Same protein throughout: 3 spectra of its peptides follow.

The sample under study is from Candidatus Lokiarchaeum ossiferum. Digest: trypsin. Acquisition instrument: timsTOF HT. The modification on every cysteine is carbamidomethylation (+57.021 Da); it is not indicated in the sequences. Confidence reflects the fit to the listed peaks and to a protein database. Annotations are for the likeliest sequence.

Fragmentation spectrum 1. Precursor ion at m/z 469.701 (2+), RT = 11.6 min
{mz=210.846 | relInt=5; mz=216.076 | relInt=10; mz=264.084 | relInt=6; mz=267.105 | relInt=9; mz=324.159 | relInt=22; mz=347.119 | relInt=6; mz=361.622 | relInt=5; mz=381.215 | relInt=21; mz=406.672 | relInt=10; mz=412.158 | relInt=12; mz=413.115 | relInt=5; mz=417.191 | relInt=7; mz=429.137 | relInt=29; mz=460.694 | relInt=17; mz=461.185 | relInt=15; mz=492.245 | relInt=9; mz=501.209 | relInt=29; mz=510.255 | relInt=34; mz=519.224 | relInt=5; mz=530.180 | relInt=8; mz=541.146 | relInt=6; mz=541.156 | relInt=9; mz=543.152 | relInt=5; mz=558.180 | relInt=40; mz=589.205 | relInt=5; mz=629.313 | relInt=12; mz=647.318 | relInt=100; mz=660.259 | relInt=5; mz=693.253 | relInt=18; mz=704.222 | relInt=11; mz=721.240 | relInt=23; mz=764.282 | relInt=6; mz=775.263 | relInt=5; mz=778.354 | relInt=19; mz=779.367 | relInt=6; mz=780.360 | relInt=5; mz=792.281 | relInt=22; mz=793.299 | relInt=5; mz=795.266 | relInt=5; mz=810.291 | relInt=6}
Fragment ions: y3 381.215, y4 510.255, y5 647.318, y5^2 324.159, y6 778.354, b3 429.137, b4 558.180, b5 721.240, b6 792.281, y4-H2O 492.245, a2 264.084, a5 693.253, a6 764.282, p-H2O^2 460.694, p-NH3^2 461.185, internal HEYA 501.209
Plausible peptides:
1. CMHEYAK, very strong, 99%

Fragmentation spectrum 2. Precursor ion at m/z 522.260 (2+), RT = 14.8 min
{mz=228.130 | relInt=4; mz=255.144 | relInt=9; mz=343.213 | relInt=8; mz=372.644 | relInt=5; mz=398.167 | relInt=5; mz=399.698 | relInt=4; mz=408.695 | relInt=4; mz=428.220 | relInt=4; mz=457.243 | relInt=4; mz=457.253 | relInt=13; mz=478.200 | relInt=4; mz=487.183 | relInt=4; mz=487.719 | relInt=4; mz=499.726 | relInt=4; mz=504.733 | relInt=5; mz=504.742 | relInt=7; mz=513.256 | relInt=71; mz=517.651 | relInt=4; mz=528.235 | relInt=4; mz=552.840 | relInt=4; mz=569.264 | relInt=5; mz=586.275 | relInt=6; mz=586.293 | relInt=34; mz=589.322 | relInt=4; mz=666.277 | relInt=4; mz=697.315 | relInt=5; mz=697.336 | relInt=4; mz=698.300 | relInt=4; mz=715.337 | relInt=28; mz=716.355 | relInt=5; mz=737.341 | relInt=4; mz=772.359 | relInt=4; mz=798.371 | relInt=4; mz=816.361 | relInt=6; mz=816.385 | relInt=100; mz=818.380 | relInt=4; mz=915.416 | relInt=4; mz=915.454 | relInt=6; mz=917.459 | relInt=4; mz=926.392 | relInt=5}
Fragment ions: y3 343.213, y4 457.253, y5 586.293, y6 715.337, y7 816.385, y7^2 408.695, y8 915.454, y2-NH3 255.144, y6-H2O 697.336, y7-H2O 798.371, b5-H2O 569.264, p-H2O^2 513.256
Plausible peptides:
1. QVTEENAPR, very strong, 99%

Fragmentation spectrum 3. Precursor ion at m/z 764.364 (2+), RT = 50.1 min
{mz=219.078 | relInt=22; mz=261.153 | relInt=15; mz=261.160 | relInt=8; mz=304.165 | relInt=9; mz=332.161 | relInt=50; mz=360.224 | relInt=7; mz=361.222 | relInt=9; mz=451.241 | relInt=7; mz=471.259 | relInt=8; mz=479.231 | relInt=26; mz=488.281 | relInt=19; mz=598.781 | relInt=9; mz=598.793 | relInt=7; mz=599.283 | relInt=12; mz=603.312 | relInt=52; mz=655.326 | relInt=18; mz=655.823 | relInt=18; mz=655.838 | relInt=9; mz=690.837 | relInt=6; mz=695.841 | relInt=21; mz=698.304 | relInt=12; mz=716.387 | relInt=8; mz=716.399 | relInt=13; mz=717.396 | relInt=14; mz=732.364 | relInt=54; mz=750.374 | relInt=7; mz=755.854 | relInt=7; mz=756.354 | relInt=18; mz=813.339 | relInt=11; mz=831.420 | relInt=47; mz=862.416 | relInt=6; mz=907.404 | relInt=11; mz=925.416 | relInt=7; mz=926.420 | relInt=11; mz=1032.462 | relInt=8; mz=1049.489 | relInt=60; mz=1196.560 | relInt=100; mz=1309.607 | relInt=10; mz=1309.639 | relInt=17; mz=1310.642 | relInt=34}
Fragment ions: y2 261.153, y3 360.224, y4 488.281, y5 603.312, y6 716.399, y7 831.420, y8 1049.489, y9 1196.560, y9^2 598.781, y10 1309.639, y10^2 655.326, y11^2 690.837, b2 219.078, b3 332.161, b4 479.231, b7 925.416, y4-NH3 471.259, y8-NH3 1032.462, b7-H2O 907.404, a3 304.165, p-CH4SO^2 732.364, p-NH3^2 755.854, internal LF 261.160, y9^2 isotope 599.283, y10^2 isotope 655.823
Plausible peptides:
1. M(+15.99)ALFW(+31.99)DLDQVNK, strong, 90%

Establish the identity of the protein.
Glutamate dehydrogenase (NEF87_004432, A0ABY6HZ48).

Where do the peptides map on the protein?
CMHEYAK (197-203), QVTEENAPR (300-308), MALFWDLDQVNK (360-371).

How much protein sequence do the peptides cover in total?
Sequence coverage is 7% (28 of 418 residues).